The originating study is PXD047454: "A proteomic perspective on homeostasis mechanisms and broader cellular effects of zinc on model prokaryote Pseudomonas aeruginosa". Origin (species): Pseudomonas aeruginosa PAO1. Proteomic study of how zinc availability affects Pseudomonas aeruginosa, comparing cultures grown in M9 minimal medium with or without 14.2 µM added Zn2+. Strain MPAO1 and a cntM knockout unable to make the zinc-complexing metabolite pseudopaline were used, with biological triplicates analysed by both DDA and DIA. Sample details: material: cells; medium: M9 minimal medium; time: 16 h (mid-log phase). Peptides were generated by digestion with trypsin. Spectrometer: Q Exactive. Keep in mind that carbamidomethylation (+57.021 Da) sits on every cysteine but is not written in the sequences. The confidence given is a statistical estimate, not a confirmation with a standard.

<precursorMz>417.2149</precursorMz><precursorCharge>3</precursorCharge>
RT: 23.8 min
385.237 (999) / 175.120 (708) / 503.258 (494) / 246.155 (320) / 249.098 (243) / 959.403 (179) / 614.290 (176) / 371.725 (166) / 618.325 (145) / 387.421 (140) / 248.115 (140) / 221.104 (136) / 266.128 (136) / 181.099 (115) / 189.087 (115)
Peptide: QHPLAAEEQAR (secure)
Monoisotopic mass: 1248.6211 Da
Precursor mass error: +1.4 ppm
Cleavages seen: 5 of 10
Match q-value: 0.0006
Source protein: Glutamate--cysteine ligase (gshA, Q9HTY6)
Observed mass: 1248.623 Da
Order not fixed by the main ion series: Q1-H2, P3-A6, E8-Q9
Matched peaks:
mz,ion
175.12,y1
246.16,y2
248.12,b2-H2O
249.10,b2-NH3
266.13,b2
503.26,y4
614.29,y5-H2O
618.33,b6